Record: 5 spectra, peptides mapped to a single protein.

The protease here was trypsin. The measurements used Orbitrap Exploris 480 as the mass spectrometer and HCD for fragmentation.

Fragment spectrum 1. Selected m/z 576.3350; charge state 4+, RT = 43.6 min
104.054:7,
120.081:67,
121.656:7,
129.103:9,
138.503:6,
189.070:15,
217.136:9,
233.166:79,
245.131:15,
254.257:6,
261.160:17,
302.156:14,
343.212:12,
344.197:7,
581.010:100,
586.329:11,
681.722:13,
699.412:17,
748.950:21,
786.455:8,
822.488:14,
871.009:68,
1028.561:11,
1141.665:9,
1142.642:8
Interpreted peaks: imm. M = 104.05, imm. F = 120.08, internal-MG = 189.07, a2+ = 233.17, internal-IM = 245.13, b2+ = 261.16, internal-IMG = 302.16, y3+ = 343.21, internal-PFV = 344.20, y15+++ = 581.01, y5+ = 586.33, y6+ = 699.41, y13++ = 748.95, y7+ = 786.46, y14++ = 822.49, y15++ = 871.01, y9+ = 1028.56, y10+ = 1141.67
Proposed peptide: FIMGIPFVQKIELSLKDAPR [0.99]

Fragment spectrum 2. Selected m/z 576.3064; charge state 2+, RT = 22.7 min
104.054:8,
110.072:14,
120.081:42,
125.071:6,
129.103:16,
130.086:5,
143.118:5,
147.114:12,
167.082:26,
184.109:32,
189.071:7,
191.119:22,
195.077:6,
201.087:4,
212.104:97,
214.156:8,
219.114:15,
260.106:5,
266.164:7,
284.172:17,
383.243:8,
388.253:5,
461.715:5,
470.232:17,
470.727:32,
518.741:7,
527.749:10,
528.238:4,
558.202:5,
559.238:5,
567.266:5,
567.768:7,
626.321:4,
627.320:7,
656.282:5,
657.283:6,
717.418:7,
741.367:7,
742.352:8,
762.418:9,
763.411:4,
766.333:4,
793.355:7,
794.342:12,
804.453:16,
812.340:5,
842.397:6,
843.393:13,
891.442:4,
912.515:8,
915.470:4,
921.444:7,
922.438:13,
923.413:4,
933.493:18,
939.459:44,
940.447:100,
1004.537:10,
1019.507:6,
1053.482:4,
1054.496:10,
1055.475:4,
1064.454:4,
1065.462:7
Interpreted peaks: imm. F = 120.08, y1-H2O+ = 129.10, y1-NH3+ = 130.09, y1+ = 147.11, a2+ = 191.12, b2+ = 219.11, y3+ = 388.25, y6+ = 717.42, y7+ = 804.45, y8+ = 933.49, y9+ = 1004.54
Proposed peptide: FAESSLELQK [0.99]

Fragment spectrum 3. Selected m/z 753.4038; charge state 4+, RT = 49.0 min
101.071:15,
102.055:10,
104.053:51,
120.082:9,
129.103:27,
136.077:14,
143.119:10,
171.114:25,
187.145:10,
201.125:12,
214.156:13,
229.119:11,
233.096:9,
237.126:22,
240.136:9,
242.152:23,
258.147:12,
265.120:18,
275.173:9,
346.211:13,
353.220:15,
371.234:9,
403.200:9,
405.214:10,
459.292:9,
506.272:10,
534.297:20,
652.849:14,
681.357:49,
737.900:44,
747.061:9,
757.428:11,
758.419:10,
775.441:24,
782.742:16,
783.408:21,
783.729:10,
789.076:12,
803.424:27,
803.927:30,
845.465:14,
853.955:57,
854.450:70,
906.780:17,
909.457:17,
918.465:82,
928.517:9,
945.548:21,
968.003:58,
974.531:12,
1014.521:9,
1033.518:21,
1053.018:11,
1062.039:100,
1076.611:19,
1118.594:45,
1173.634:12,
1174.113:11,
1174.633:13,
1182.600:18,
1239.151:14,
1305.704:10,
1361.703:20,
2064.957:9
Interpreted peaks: imm. Q = 101.07, imm. E = 102.06, imm. M = 104.05, y1-H2O+ = 129.10, imm. Y = 136.08, a2+ = 143.12, b2+ = 171.11, internal-VT = 201.13, internal-LQ-CO = 214.16, internal-VE = 229.12, internal-TM = 233.10, internal-TY-CO = 237.13, internal-LQ = 242.15, y2-NH3+ = 258.15, internal-TY = 265.12, y2+ = 275.17, y3+ = 346.21, b4-H2O+ = 353.22, b4+ = 371.23, internal-TMIG = 403.20, internal-YLQ = 405.21, y4+ = 459.29, b5+ = 534.30, y11++ = 652.85, y12++ = 681.36, y13++ = 737.90, b7-H2O+ = 757.43, b7-NH3+ = 758.42, b7+ = 775.44, y14++ = 803.42, y14++ isotope = 803.93, y7+ = 845.47, y15++ = 853.96, y15++ isotope = 854.45, y16-H2O++ = 909.46, y16++ = 918.47, b9-NH3+ = 928.52, b9+ = 945.55, y17++ = 968.00, y8+ = 974.53, y18++ = 1033.52, y19-H2O++ = 1053.02, y19++ = 1062.04, y20++ = 1118.59, y10+ = 1173.63, y21-NH3++ = 1174.11, y10+ isotope = 1174.63, y21++ = 1182.60, y22++ = 1239.15, y12+ = 1361.70
Proposed peptide: LGVTYLQLGMVETMIGMAKEKEELAQK [0.99]

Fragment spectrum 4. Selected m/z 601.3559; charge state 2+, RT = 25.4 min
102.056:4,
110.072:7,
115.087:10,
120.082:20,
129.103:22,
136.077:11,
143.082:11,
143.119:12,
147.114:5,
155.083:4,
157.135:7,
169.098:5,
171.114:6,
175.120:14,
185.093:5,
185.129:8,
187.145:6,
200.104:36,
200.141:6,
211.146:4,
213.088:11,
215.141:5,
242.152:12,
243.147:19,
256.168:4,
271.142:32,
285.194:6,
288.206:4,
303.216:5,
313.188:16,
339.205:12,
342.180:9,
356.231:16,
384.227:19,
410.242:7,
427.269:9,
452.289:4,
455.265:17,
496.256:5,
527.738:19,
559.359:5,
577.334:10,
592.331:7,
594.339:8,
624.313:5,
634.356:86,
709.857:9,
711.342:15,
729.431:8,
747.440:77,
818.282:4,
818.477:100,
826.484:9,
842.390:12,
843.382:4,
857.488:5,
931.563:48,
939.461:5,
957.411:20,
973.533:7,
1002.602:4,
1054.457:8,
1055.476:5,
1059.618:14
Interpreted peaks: a2+ = 115.09, b2+ = 143.08, internal-LG-CO = 143.12, internal-AL-CO = 157.14, internal-LG = 171.11, y1+ = 175.12, internal-AL = 185.13, internal-TL-CO = 187.15, b3+ = 200.10, internal-TL = 215.14, internal-GAL = 242.15, a4+ = 243.15, internal-ALA = 256.17, b4+ = 271.14, y2+ = 288.21, internal-AGAL = 313.19, a5+ = 356.23, b5+ = 384.23, a6+ = 427.27, b6+ = 455.27, y5+ = 577.33, y6+ = 634.36, y7-H2O+ = 729.43, y7+ = 747.44, y8+ = 818.48, y9+ = 931.56, y10+ = 1002.60, y11+ = 1059.62
Proposed peptide: AAGALALGSTTLR [0.99]
Looks chimeric with: FPDMSQAYSR [z=2] - y4+ = 496.26, y5+ = 624.31, y6+ = 711.34, y7+ = 842.39, y8+ = 957.41

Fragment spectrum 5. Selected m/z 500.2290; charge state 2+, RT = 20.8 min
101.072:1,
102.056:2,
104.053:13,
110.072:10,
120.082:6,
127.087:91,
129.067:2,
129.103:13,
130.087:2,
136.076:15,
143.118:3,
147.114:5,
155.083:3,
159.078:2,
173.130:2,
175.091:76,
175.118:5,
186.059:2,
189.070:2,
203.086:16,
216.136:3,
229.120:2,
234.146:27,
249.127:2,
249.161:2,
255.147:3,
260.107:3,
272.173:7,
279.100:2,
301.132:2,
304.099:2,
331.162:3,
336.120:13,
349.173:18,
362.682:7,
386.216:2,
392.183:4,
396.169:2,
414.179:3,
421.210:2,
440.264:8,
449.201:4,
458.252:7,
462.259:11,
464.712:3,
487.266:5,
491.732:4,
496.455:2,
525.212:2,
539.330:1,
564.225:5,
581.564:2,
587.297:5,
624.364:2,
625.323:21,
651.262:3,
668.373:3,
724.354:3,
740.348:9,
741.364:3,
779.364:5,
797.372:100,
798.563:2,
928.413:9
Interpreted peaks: imm. M = 104.05, y1-H2O+ = 129.10, y1-NH3+ = 130.09, imm. Y = 136.08, y1+ = 147.11, a2+ = 175.09, internal-MG = 189.07, b2+ = 203.09, y2-H2O+ = 216.14, internal-LD = 229.12, y2+ = 234.15, b3+ = 260.11, internal-DY = 279.10, internal-MGD = 304.10, y3-H2O+ = 331.16, internal-GDY = 336.12, y3+ = 349.17, internal-DYL = 392.18, y4+ = 462.26, y8++ = 464.71, y5+ = 625.32, y6+ = 740.35, y7-H2O+ = 779.36, y7+ = 797.37, y8+ = 928.41
Proposed peptide: AMGDYLDSK [0.99]

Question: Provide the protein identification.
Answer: TolC family protein (C3Y92_01715, A0A4P6HH02, Solidesulfovibrio carbinolicus).

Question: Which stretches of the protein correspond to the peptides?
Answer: AAGALALGSTTLR (91-103), LGVTYLQLGMVETMIGMAKEKEELAQK (250-276), FIMGIPFVQKIELSLKDAPR (325-344), FAESSLELQK (477-486), AMGDYLDSK (509-517).

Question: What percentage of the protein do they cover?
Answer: Coverage 14% (79/554 residues).